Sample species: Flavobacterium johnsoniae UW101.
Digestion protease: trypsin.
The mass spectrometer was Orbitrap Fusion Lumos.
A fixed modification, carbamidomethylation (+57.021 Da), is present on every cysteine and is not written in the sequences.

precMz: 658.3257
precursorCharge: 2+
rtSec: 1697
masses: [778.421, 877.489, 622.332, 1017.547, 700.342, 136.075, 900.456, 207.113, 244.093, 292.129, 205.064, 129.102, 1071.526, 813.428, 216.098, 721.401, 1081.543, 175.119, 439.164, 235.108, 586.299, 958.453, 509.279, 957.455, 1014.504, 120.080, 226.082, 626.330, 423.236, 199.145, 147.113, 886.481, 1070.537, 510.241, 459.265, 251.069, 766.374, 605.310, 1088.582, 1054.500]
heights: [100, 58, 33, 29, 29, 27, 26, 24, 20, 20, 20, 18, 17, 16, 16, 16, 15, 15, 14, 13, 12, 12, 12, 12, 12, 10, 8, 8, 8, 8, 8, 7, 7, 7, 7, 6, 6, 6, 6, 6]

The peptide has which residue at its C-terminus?
It is arginine (R).

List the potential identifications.
YAGM[Oxidation]VGVYNGIR
Reliability: firm
Other candidates: none found

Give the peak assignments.
175.119: y1, 459.265: y4, 622.332: y5, 721.401: y6, 778.421: y7, 877.489: y8, 1081.543: y10, 235.108: b2, 292.129: b3, 439.164: b4, 605.310: y5-NH3, 1017.547: y10-CH4SO, 1088.582: y11-CH4SO, 207.113: a2, 626.330: precursor-CH4SO 2+, 205.064: GM[Oxidation] internal, 136.075: imm Y
Likely co-fragmented peptide: GGEGNSINYTFR/2 at m/z 657.81, with 244.093: b3, 423.236: y3, 586.299: y4, 700.342: y5, 813.428: y6, 900.456: y7, 1014.504: y8, 1071.526: y9